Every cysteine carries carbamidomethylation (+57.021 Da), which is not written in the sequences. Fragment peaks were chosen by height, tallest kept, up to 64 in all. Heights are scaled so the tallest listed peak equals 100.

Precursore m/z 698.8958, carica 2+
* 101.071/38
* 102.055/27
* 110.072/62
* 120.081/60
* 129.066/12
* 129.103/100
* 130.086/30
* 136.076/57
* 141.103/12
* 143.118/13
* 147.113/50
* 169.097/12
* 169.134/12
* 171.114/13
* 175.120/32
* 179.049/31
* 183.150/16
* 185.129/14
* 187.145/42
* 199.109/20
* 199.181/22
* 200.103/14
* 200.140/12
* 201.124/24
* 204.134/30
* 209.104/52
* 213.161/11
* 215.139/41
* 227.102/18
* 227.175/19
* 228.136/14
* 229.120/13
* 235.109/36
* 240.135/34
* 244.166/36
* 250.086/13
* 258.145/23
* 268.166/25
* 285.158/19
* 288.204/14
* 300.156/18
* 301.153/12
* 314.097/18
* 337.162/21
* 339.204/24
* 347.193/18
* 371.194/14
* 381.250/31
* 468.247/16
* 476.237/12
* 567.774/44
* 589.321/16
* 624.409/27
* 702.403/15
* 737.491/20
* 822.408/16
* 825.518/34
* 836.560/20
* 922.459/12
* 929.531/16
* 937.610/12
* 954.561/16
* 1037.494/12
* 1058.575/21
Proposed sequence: [-17.0265]-QKVENLLLEAEK
Est. probability: 0.99
Other candidates: none close
Modifications: cyclisation to pyroglutamate on the N-terminus
Molecular formula: C62H105N15O21
Calculated monoisotopic mass: 1395.7609 Da
Precursor error: +11.5 ppm
Taxon: Mus musculus
Identified fragments: immonium Q (101.071), immonium E (102.055), y_1-H2O (129.103), y_1-NH3 (130.086), y_1 (147.113), b_2 (240.135), y_2-H2O (258.145), b_3 (339.204), y_3 (347.193), b_4 (468.247), y_4 (476.237), y_5 (589.321), y_6 (702.403), y_8 (929.531), y_9 (1058.575)

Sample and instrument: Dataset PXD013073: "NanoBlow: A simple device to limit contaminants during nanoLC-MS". The sample originates from Mus musculus. The sample: material: brain tryptic digest; dose: 100 ng peptide injected. Peptides were generated by digestion with trypsin. Note that the data were acquired on Q Exactive with HCD fragmentation.